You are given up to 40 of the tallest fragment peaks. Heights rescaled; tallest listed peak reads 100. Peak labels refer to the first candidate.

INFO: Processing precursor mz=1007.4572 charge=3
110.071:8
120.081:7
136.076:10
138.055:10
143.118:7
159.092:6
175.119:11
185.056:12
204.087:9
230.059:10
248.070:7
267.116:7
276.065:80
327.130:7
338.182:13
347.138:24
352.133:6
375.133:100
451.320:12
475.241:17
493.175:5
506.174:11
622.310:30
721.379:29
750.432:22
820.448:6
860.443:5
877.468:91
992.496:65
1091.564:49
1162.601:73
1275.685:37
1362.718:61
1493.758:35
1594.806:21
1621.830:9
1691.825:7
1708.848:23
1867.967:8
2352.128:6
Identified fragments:
ion	m/z
y1	175.12
y2	338.18
y3	475.24
y4	622.31
y5	721.38
y6	820.45
y7	877.47
y8	992.50
y9	1091.56
y10	1162.60
y11	1275.69
y12	1362.72
y13	1493.76
y14	1594.81
y15	1708.85
y21	2352.13
b2	276.07
b3	375.13
b4	506.17
y7-NH3	860.44
y15-NH3	1691.83
a2	248.07
a3	347.14
MYG internal	352.13
imm. H	110.07
imm. F	120.08
imm. Y	136.08
Hits:
  C(cam)DVMYGIEDTQNTMSLAVDGVVFHYR | 0.99
Mods: carbamidomethylation on C1
Calculated monoisotopic mass: 3019.3514 Da
Bond coverage: 19 of 25
Protein: Versican core protein (Fragments) (Vcan, Q9ERB4)
Position in protein: 130-155
Species: Rattus norvegicus
Stretches of unproven order: C1-D2, G6-Q11

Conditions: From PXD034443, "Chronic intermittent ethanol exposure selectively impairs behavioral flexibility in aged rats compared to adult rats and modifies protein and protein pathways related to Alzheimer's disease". Sample organism: Rattus norvegicus. Recorded for this sample: material: hippocampus; time: young adult (8 weeks old at start); tmt mix: ethanol gavage and water gavage rats; fraction: 16. Enzyme: trypsin. Instrument used: Q Exactive HF.